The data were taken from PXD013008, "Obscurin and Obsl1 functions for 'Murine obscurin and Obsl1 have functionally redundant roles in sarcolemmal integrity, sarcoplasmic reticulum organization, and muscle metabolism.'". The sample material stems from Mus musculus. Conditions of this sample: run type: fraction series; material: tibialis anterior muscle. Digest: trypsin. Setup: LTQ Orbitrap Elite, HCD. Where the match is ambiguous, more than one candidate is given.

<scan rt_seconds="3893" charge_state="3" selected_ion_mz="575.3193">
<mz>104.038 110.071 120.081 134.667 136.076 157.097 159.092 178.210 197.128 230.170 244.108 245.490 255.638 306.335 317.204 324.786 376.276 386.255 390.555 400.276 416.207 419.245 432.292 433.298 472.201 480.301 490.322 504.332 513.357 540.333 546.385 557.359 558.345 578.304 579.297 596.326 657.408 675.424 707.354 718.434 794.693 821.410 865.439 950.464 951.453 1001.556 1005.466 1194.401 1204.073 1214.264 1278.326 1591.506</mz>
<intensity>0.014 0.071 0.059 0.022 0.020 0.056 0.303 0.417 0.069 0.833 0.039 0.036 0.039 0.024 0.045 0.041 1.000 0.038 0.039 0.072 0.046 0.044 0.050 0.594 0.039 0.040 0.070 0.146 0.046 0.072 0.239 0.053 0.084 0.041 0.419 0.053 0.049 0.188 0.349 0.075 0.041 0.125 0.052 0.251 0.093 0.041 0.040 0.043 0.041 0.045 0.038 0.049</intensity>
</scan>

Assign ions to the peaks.
376.276: y1 +K[TMT6plex] | 433.298: y2 +G | 546.385: y3 +L | 675.424: y4 +E | 317.204: b1 +[TMT6plex]-S | 579.297: b3 +FD | 707.354: b4 +Q | 950.464: b6 +WG | 657.408: y4-H2O | 157.097: int(GV) | 244.108: int(WG) | 120.081: imm F | 159.092: imm W | 230.170: cleaved tag

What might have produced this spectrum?
[TMT6plex]-SFDQWGVELGK[TMT6plex]
Est. probability: 99%
Other candidates: none

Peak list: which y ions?
y1, y2, y3 and y4.

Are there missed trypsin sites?
No, none.

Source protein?
Glucose-6-phosphate isomerase (Gpi, P06745), residues 509 to 519.

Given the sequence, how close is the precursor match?
The m/z should be 575.3188 in theory, so the error is +0.8 ppm.